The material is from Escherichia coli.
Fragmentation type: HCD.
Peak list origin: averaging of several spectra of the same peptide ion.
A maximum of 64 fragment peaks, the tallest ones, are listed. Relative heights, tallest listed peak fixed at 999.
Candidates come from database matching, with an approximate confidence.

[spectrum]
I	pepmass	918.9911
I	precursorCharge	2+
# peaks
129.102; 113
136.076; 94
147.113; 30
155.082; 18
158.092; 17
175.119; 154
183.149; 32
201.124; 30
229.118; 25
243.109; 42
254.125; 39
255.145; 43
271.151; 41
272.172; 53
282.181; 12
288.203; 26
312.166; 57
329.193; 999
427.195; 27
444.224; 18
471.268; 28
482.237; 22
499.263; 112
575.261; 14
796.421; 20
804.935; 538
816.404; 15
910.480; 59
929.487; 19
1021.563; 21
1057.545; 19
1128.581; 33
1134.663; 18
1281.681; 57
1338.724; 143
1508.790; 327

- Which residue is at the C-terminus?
  Arginine (R)

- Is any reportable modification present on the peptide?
  The answer is no.

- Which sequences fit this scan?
  LDNRPLAQLLQMDGPR [confident]

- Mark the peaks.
  155.082 -> internal GP, 158.092 -> y1-NH3, 175.119 -> y1, 201.124 -> a2, 229.118 -> b2, 255.145 -> y2-NH3, 271.151 -> internal NR, 272.172 -> y2, 282.181 -> internal PLA, 312.166 -> y3-NH3, 329.193 -> y3, 427.195 -> y4-NH3, 444.224 -> y4, 471.268 -> a4, 482.237 -> b4-NH3, 499.263 -> b4, 575.261 -> y5, 796.421 -> y14-NH3^2+, 804.935 -> y14^2+, 816.404 -> y7, 910.480 -> precursor-NH3^2+, 929.487 -> y8, 1057.545 -> y9, 1128.581 -> y10, 1134.663 -> b10, 1338.724 -> y12, 1508.790 -> b13

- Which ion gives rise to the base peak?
  m/z 329.193 represents y3, namely the last 3 residues (GPR), charge 1+.

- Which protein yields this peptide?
  Sigma-E factor regulatory protein RseB (rseB, P0AFX9), residues 65 to 80.